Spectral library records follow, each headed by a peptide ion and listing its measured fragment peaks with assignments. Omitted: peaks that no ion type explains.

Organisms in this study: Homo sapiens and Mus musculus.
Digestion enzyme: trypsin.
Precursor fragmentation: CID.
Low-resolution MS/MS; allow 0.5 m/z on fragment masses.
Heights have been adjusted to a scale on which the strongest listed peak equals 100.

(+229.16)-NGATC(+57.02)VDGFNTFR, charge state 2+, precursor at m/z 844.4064
peak_mz:472.1; y:6; annotation:b3
peak_mz:573.5; y:6; annotation:b4
peak_mz:741.4; y:100; annotation:y6
peak_mz:742.3; y:23; annotation:y6 iso1
peak_mz:930.5; y:9; annotation:b7-NH3
peak_mz:947.4; y:57; annotation:b7
peak_mz:1151.5; y:6; annotation:b9
Confidence: 0.99

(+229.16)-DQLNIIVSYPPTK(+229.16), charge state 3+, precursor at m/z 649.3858
peak_mz:336.2; y:32; annotation:y4^2+
peak_mz:376.3; y:5; annotation:y1
peak_mz:477.4; y:2; annotation:y2
peak_mz:513.3; y:14; annotation:b7^2+
peak_mz:547.9; y:16; annotation:b8-H2O^2+
peak_mz:556.9; y:5; annotation:b8^2+
peak_mz:574.3; y:6; annotation:y3
peak_mz:629.5; y:100; annotation:b9-H2O^2+
peak_mz:638.4; y:22; annotation:b9^2+
peak_mz:671.5; y:77; annotation:y4
peak_mz:687.0; y:4; annotation:b10^2+
peak_mz:813.6; y:12; annotation:b5
peak_mz:1275.5; y:13; annotation:b9
peak_mz:1276.5; y:6; annotation:b9 iso1
Confidence: 0.99